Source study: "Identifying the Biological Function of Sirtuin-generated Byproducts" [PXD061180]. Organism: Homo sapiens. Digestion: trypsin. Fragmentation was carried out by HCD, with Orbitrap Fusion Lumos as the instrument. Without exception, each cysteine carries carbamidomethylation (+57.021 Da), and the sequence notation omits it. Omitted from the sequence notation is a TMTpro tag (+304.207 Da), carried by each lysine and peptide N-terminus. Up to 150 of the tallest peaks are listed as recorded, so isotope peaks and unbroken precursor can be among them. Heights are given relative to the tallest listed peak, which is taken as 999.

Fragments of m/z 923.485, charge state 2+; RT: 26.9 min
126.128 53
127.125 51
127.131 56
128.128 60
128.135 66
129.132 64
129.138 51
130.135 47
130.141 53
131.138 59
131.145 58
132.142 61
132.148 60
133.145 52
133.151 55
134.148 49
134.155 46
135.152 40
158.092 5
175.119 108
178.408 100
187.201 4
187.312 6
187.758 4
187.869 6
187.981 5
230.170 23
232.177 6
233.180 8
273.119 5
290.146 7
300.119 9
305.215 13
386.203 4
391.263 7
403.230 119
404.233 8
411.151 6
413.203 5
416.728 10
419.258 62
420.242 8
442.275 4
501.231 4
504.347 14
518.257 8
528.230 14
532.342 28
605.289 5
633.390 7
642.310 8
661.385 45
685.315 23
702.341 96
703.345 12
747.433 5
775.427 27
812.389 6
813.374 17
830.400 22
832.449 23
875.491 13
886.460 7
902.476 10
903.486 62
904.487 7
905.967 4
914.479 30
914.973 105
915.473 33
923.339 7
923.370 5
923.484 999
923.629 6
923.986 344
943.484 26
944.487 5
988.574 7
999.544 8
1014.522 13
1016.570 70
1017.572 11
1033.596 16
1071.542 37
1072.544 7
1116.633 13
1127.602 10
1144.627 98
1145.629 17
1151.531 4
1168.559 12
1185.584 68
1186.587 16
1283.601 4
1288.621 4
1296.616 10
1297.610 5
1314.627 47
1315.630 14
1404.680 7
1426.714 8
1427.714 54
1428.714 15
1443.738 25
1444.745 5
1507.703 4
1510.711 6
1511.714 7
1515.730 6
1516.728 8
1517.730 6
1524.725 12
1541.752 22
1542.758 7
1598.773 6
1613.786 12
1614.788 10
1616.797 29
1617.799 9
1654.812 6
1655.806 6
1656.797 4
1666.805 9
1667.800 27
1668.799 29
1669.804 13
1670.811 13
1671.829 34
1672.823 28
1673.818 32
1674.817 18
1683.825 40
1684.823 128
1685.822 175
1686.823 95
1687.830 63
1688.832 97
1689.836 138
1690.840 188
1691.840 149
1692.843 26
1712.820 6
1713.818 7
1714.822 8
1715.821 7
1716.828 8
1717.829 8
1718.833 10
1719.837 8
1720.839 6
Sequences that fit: {"NLENGALQPSDLDR": "99%"}
Molecular formula: C71[13C]7H129N21[15N]2O28
Calculated mass: 1844.9553 Da
Share of listed intensity explained: 69%
Cleavages seen: 13 of 13
Protein match: Serine/threonine-protein kinase 24 (STK24, Q9Y6E0)
Location: 348-361
Taxon: Homo sapiens
Precursor neutral mass: 1844.955 Da
Fragment assignments: 126.128 (reporter ion), 127.125 (reporter ion), 127.131 (reporter ion), 128.128 (reporter ion), 128.135 (reporter ion), 129.132 (reporter ion), 129.138 (reporter ion), 130.135 (reporter ion), 130.141 (reporter ion), 131.138 (reporter ion), 131.145 (reporter ion), 132.142 (reporter ion), 132.148 (reporter ion), 133.145 (reporter ion), 133.151 (reporter ion), 134.148 (reporter ion), 134.155 (reporter ion), 135.152 (reporter ion), 158.092 (y1-NH3), 175.119 (y1), 273.119 (y2-NH3), 290.146 (y2), 300.119 (internal-PSD), 305.215 (intact tag), 386.203 (y3-NH3), 391.263 (a1), 403.230 (y3), 404.233 (y3 13C), 413.203 (internal-PSDL), 419.258 (b1), 501.231 (y4-NH3), 504.347 (a2), 518.257 (y4), 528.230 (internal-PSDLD), 532.342 (b2), 605.289 (y5), 633.390 (a3), 661.385 (b3), 685.315 (y6-NH3), 702.341 (y6), 703.345 (y6 13C), 747.433 (a4), 775.427 (b4), 812.389 (y7-H2O), 813.374 (y7-NH3), 830.400 (y7), 832.449 (b5), 875.491 (a6), 886.460 (b6-NH3), 903.486 (b6), 904.487 (b6 13C), 914.479 (parent-H2O++), 914.973 (parent-NH3++), 915.473 (parent-NH3++ 13C), 923.484 (parent++), 923.986 (parent++ 13C), 943.484 (y8), 944.487 (y8 13C), 988.574 (a7), 999.544 (b7-NH3), 1014.522 (y9), 1016.570 (b7), 1017.572 (b7 13C), 1071.542 (y10), 1072.544 (y10 13C), 1116.633 (a8), 1127.602 (b8-NH3), 1144.627 (b8), 1145.629 (b8 13C), 1168.559 (y11-NH3), 1185.584 (y11), 1186.587 (y11 13C), 1296.616 (y12-H2O), 1297.610 (y12-H2O 13C), 1314.627 (y12), 1315.630 (y12 13C), 1426.714 (b11-NH3), 1427.714 (y13), 1428.714 (y13 13C), 1443.738 (b11), 1444.745 (b11 13C), 1654.812 (b13-NH3), 1655.806 (b13-NH3 13C), 1656.797 (b13-NH3 13C2)